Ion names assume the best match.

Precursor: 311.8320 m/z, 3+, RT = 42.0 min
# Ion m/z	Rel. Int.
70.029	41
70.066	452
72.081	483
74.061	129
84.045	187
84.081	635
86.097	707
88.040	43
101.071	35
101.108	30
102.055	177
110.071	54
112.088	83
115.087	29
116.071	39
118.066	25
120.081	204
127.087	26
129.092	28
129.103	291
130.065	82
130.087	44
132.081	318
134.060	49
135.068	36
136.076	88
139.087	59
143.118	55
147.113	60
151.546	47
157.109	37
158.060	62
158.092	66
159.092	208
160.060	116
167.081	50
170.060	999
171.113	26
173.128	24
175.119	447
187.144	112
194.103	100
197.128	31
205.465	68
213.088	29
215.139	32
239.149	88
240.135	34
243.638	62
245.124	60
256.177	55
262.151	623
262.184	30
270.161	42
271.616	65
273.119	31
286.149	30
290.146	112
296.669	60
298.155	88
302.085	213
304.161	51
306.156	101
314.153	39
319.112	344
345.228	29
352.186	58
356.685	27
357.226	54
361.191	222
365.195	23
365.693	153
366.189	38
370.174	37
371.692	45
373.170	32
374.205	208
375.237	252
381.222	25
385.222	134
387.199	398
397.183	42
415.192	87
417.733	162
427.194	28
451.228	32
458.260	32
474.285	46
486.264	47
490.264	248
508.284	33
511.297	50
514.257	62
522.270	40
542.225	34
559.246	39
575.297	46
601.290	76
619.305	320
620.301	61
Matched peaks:
175.119  y1
262.151  y2
375.237  y3
490.264  y4
619.305  y5
374.205  y6 2+
158.092  b2 2+
559.246  b4
157.109  y1-H2O
245.124  y2-NH3
357.226  y3-H2O
601.290  y5-H2O
365.195  y6-H2O 2+
365.693  y6-NH3 2+
298.155  b2-NH3
427.194  b3-NH3
542.225  b4-NH3
271.616  b4-NH3 2+
306.156  parent-NH3 3+
373.170  int KED
84.045  imm. E-H2O
84.081  imm. K-NH3
86.097  imm. L/I
88.040  imm. D
101.108  imm. K
102.055  imm. E
112.088  imm. R-NH3
159.092  imm. W
Match: WKEDLSR
Conf.: 99%
Modified residues: none | Monoisotopic mass: 932.4716 Da | Explained intensity: 41% | Species: Homo sapiens | Observed mass: 932.474 Da | Order not fixed by the main ion series: none

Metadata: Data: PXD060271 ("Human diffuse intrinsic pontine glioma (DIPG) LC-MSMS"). The sample material stems from Homo sapiens. The study examines how H3.3K27M oncohistones drive CREB5/ID1 expression to sustain stem-like states in diffuse intrinsic pontine glioma (DIPG) cells, and how CREB5 works with the chromatin remodeler BRG1. This dataset is an anti-Flag immunoprecipitation mass spectrometry experiment in DIPG cells, comparing a Flag-tagged bait with an empty vector control. The sample was digested using trypsin. Acquired on Q Exactive HF with HCD.